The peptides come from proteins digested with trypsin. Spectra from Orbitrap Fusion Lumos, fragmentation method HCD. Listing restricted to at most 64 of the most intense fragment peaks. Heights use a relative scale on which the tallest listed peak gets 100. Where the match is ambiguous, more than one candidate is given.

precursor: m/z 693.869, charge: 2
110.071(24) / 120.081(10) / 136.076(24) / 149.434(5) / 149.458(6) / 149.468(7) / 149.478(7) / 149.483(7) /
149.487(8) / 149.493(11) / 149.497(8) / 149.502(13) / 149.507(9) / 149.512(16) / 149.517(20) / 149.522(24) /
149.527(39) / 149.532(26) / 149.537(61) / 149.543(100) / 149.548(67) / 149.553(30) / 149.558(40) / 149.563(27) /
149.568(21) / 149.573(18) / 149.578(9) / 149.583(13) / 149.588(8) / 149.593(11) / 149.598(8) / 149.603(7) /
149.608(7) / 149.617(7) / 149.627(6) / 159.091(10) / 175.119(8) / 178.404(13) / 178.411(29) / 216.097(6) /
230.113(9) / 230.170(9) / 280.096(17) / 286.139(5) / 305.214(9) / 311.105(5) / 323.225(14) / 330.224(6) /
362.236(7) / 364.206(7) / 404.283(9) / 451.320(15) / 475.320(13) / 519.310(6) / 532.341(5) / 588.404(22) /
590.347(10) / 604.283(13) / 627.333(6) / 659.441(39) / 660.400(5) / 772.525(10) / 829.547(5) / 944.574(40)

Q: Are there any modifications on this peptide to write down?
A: Yes, a TMTpro tag on the N-terminus and oxidation on M9.

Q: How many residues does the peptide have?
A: 10 residues long.

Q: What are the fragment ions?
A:
280.10  y2 +M[+15.9949]N
362.24  b1 +[+304.2071]-G
475.32  b2 +L
588.40  b3 +L
659.44  b4 +A
772.53  b5 +L
829.55  b6 +G
944.57  b7 +D
216.10  y2-CH4SO
136.08  imm Y
305.21  intact tag

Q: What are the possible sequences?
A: [+304.2071]-GLLALGDYM[+15.9949]N - 0.99

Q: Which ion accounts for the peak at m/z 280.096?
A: It is y2 at m/z 280.096: the last 2 residues (MN), charge 1+.

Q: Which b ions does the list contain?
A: b1, b2, b3, b4, b5, b6 and b7.

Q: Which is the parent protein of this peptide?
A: Eukaryotic initiation factor 4A-III (EIF4A3, P38919), residues 125 to 134.